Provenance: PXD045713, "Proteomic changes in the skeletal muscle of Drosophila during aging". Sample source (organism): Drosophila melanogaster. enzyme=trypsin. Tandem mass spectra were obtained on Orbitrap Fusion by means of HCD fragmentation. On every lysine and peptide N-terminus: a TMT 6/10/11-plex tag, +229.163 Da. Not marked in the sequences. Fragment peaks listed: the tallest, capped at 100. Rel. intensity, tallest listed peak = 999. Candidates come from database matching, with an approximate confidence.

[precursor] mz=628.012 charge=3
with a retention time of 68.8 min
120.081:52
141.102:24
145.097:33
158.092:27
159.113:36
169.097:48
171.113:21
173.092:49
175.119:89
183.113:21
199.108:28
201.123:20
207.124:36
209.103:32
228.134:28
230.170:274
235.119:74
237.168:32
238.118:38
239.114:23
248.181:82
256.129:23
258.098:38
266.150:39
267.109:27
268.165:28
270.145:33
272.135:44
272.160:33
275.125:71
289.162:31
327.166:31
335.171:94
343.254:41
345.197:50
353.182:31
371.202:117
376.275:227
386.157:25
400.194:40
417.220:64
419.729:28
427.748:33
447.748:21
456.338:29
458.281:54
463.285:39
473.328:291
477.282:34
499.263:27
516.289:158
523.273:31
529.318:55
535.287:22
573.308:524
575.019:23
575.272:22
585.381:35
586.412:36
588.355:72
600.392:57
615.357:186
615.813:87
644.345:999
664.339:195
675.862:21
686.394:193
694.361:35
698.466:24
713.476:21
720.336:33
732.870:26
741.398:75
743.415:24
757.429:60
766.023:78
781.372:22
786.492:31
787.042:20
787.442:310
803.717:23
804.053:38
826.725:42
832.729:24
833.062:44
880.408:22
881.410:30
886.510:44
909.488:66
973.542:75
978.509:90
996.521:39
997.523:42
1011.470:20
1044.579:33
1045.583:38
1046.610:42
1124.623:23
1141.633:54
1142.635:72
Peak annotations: AP-CO internal at 141.102; TA-CO internal at 145.097; y1-NH3 at 158.092; AP internal at 169.097; AV internal at 171.113; TA internal at 173.092; y1 at 175.119; VT-H2O internal at 183.113; VT internal at 201.123; VQ internal at 228.134; intact tag at 230.170; PAS-H2O internal at 238.118; PAS internal at 256.129; APP internal at 266.150; y2-NH3 at 272.135; VTA internal at 272.160; y2 at 289.162; b1 at 345.197; PPAS internal at 353.182; y3-NH3 at 400.194; y3 at 417.220; b2 at 458.281; y4-NH3 at 499.263; y4 at 516.289; b3 at 573.308; y5 at 615.357; b4 at 644.345; y6 at 686.394; b5 at 741.398; y7 at 787.442; y8 at 886.510; b7 at 909.488; y9 at 973.542; b8-H2O at 978.509; b8 at 996.521; b8 13C at 997.523; y10 at 1044.579; y10 13C at 1045.583; y11 at 1141.633; y11 13C at 1142.635
Putative peptide: DLDAPPASVTAVVQNR
Confidence: 99%
Mods: only the fixed ones
Calculated mass: 1881.0159 Da
Bonds covered: 15 of 15
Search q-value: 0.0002
Source protein: Mitoguardin (Miga, Q9W3F7)
Residues the ladder does not order: none